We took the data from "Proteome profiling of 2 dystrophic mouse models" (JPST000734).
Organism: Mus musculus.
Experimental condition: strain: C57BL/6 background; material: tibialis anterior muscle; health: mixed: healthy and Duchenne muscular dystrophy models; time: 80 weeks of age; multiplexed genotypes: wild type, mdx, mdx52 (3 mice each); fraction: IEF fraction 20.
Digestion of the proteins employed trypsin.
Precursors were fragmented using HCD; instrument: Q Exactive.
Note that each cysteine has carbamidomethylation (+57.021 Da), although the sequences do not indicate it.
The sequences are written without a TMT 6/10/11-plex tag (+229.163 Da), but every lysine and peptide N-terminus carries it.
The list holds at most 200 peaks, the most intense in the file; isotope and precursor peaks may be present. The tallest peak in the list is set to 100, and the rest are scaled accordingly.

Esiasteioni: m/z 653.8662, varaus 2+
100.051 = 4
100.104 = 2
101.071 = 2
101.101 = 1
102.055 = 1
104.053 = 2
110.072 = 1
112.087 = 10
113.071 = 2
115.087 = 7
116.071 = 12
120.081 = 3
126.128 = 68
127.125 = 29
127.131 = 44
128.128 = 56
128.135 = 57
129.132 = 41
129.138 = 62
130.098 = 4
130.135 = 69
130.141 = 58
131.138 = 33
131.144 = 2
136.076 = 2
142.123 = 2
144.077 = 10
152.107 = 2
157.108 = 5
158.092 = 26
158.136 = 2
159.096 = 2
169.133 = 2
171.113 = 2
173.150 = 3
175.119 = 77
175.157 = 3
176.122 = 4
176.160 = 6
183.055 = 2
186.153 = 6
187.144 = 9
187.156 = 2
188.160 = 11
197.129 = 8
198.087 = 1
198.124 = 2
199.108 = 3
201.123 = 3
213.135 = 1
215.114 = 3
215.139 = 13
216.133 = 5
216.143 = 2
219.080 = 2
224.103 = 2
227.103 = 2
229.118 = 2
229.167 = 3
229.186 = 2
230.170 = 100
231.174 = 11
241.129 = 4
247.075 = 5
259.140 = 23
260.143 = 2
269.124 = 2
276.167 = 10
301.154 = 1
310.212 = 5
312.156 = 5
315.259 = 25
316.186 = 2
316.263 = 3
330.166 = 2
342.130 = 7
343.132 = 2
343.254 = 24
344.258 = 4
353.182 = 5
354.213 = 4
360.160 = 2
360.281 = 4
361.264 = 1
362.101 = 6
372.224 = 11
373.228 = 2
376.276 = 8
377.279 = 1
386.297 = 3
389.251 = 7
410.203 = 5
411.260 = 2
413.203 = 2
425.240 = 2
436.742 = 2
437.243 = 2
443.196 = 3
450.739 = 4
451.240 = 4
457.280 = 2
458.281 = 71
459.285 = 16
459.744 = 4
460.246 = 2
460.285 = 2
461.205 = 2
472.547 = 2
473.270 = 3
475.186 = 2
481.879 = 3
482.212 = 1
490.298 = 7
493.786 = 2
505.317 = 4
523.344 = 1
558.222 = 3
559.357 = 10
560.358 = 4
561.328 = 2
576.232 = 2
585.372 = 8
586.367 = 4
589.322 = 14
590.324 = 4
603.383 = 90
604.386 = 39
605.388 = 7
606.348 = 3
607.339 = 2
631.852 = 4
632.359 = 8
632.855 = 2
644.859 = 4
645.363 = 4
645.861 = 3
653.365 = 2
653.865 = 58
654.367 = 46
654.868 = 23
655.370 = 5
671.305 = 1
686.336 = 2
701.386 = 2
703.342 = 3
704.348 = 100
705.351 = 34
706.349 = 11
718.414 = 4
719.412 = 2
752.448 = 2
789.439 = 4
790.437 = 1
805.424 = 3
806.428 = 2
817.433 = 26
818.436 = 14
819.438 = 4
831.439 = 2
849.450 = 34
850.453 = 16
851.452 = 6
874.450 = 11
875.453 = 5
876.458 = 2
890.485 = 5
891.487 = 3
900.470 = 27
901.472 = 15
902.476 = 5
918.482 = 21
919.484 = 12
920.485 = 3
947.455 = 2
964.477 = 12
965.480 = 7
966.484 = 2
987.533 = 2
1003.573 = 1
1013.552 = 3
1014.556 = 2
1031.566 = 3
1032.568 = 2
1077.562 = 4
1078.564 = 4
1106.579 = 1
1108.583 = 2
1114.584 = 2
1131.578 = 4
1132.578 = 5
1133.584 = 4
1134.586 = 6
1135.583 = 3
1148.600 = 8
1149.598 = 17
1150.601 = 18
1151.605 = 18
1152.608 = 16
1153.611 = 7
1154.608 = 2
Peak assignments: 704.348: b(4) | 230.170: whole tag | 603.383: y(5) | 175.119: y(1) | 458.281: b(2) | 130.135: reporter | 126.128: reporter | 129.138: reporter | 653.865: precursor++ | 130.141: reporter | 128.135: reporter | 128.128: reporter | 654.367: precursor++ 13C | 127.131: reporter | 129.132: reporter | 604.386: y(5) 13C | 849.450: y(7) | 705.351: b(4) 13C | 131.138: reporter | 127.125: reporter | 900.470: b(6)-H2O | 817.433: b(5) | 158.092: y(1)-NH3 | 315.259: a(1) | 343.254: b(1) | 654.868: precursor++ 13C2 | 259.140: y(2)-NH3 | 918.482: b(6) | 459.285: b(2) 13C | 850.453: y(7) 13C | 901.472: b(6)-H2O 13C | 589.322: b(3) | 818.436: b(5) 13C | 215.139: LT internal | 964.477: y(8) | 919.484: b(6) 13C | 706.349: b(4) 13C2 | 231.174: whole tag 13C | 372.224: y(3)-NH3 | 112.087: imm(R-NH3) | 276.167: y(2) | 187.144: LT-CO internal | 585.372: y(5)-H2O | 197.129: LT-H2O internal | 605.388: y(5) 13C2 | 965.480: y(8) 13C | 490.298: y(4) | 389.251: y(3) | 362.101: DMD internal | 851.452: y(7) 13C2 | 655.370: precursor++ 13C3 | 157.108: y(1)-H2O | 890.485: a(6) | 247.075: DM internal | 902.476: b(6)-H2O 13C2 | 312.156: DLT-H2O internal | 176.122: y(1) 13C | 344.258: b(1) 13C | 590.324: b(3) 13C | 644.859: precursor-H2O++ | 718.414: y(6) | 819.438: b(5) 13C2 | 789.439: a(5) | 645.363: precursor-H2O++ 13C | 1013.552: b(7)-H2O | 920.485: b(6) 13C2 | 1031.566: b(7) | 316.263: a(1) 13C | 473.270: y(4)-NH3 | 891.487: a(6) 13C | 645.861: precursor-H2O++ 13C2 | 201.123: DL-CO internal | 461.205: MDLT internal | 219.080: DM-CO internal | 966.484: y(8) 13C2 | 1014.556: b(7)-H2O 13C | 701.386: y(6)-NH3 | 947.455: y(8)-NH3 | 1032.568: b(7) 13C | 260.143: y(2)-NH3 13C | 104.053: imm(M) | 330.166: DLT internal | 316.186: TLT internal | 719.412: y(6) 13C | 131.144: reporter | 216.143: LT internal 13C | 360.160: MDL internal | 831.439: y(7)-H2O | 475.186: DMDL internal | 159.096: y(1)-NH3 13C | 373.228: y(3)-NH3 13C | 460.285: b(2) 13C2 | 229.118: DL internal | 686.336: b(4)-H2O | 561.328: a(3) | 1003.573: a(7) | 790.437: a(5) 13C
Ranking:
- LDMDLTLTR (0.99)
Mods: only the fixed ones
Molecular formula: C53[13C]4H100N13[15N]O18S
Theoretical neutral mass: 1305.7165 Da
Precursor error: +1.0 ppm
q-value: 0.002
Protein: Reticulon-2 (Rtn2, O70622)
Neutral mass: 1305.718 Da
Order taken from the database: none